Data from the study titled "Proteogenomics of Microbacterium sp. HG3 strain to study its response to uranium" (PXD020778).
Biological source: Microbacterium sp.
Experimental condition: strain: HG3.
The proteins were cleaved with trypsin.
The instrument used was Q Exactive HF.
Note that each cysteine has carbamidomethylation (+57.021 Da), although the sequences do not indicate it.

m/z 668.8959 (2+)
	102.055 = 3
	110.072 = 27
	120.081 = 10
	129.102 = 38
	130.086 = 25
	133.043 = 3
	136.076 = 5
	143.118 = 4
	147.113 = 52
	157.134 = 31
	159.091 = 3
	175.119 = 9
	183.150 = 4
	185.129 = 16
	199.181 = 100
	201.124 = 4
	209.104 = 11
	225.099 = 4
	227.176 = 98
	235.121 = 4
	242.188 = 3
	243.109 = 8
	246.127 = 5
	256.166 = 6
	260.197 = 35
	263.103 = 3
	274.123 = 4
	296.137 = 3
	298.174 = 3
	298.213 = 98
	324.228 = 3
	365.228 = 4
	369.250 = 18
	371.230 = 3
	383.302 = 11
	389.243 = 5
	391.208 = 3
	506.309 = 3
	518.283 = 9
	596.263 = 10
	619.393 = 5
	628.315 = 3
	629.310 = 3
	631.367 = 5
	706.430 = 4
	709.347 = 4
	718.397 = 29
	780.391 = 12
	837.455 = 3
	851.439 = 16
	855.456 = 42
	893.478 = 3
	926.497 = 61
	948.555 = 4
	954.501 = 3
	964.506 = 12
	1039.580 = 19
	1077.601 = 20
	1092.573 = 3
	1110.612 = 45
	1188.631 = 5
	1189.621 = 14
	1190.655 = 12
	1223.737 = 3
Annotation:
147.113 → y1 +K
260.197 → y2 +L
389.243 → y3 +E
518.283 → y4 +E
631.367 → y5 +L
718.397 → y6 +S
855.456 → y7 +H
926.497 → y8 +A
1039.580 → y9 +I
1110.612 → y10 +A
227.176 → b2 +LL
298.213 → b3 +A
619.393 → b6 +IAH
706.430 → b7 +S
948.555 → b9 +LE
1077.601 → b10 +E
129.102 → y1-H2O
130.086 → y1-NH3
242.188 → y2-H2O
371.230 → y3-H2O
837.455 → y7-H2O
199.181 → a2
157.134 → internal LA-CO
185.129 → internal LA
201.124 → internal SL
209.104 → internal AH
225.099 → internal HS
256.166 → internal AIA
296.137 → internal AHS
369.250 → internal LAIA
102.055 → imm E
110.072 → imm H
Peptide matches:
#1 LLAIAHSLEELK, 0.99
Calculated mass: 1335.7762 Da; Mass error: +0.8 ppm; Intensity explained: 81%; Bond coverage: 10 of 11; Residues whose order the peaks leave open: none